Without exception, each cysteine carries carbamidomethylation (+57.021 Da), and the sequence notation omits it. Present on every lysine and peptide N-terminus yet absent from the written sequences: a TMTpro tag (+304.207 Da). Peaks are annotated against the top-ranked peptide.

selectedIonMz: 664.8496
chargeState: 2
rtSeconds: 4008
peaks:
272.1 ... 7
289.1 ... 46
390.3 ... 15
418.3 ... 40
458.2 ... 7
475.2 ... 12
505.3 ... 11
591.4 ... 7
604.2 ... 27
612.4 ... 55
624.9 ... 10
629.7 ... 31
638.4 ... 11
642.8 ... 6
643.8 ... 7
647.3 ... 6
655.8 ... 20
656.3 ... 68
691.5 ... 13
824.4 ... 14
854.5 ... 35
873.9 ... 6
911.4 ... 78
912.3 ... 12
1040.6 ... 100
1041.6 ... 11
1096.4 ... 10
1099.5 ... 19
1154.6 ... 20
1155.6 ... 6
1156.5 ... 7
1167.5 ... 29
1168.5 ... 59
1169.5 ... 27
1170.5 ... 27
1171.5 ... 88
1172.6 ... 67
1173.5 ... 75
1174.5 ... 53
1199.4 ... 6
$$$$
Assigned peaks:
mz,ion
289.1,y2 +NR
418.3,y3 +E
475.2,y4 +G
638.4,y5 +Y
824.4,y6 +W
911.4,y7 +S
505.3,b2 +LS
691.5,b3 +W
854.5,b4 +Y
1040.6,b6 +GE
1154.6,b7 +N
272.1,y2-17
458.2,y4-17
390.3,a1
656.3,precursor-18^2+
912.3,y7 isotope
1041.6,b6 isotope
1155.6,b7 isotope
Sequence: LSWYGENR
Estimated confidence: 0.99
Chemical formula: C54[13C]7H90N14[15N]2O17
Error: +0.1 ppm
Share of listed intensity explained: 44%
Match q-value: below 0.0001
Species: Streptomyces formicae
Observed mass: 1327.685 Da
Residues whose order the peaks leave open: none

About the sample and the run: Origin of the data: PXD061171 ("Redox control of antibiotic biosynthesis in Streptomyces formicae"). This one is from Streptomyces formicae. Experimental condition: material: whole-cell biomass; medium: SFM agar; time: 5 days growth. Cleaved with trypsin. Instrument and fragmentation method: Orbitrap Eclipse, CID. Expect fragment mass errors of up to 0.5 m/z.